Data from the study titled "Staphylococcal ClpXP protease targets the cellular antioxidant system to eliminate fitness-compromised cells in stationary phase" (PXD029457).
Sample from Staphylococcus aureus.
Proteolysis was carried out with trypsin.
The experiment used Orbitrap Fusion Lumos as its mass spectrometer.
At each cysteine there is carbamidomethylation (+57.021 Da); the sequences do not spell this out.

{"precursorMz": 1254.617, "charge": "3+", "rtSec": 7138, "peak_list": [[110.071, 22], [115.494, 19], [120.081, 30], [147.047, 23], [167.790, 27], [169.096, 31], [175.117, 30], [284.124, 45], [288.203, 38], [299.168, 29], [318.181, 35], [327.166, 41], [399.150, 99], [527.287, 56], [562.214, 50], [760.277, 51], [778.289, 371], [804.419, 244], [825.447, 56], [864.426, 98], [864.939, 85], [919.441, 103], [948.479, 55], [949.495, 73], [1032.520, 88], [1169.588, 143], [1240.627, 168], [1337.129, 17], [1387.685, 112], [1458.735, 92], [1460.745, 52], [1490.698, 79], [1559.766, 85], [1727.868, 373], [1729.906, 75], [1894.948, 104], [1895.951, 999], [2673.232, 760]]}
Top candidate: GSVTSIQAVFVPADDYTDPAPATAFAHLDATTNLER (probable)
Elemental formula: C166H253N43O57
Theoretical neutral mass: 3760.8220 Da
Share of listed intensity explained: 80%
Bond coverage: 12 of 35
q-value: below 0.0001
Measured neutral mass: 3760.829 Da
Order not shown by the fragments: G1-V11, P12-D18, P19-A20, P21-A22, A30-E35
Annotation: 175.117 y1, 804.419 y7, 919.441 y8, 1032.520 y9, 1169.588 y10, 1240.627 y11, 1387.685 y12, 1458.735 y13, 1559.766 y14, 1727.868 y16, 864.426 y16++, 1895.951 y18, 948.479 y18++, 2673.232 y25, 1337.129 y25++, 327.166 b4-H2O, 527.287 b6-H2O, 825.447 b9-H2O, 169.096 int. PA, 284.124 int. PAD, 299.168 int. QAV, 318.181 int. AVF, 399.150 int. PADD, 562.214 int. PADDY, 110.071 immonium H, 120.081 immonium F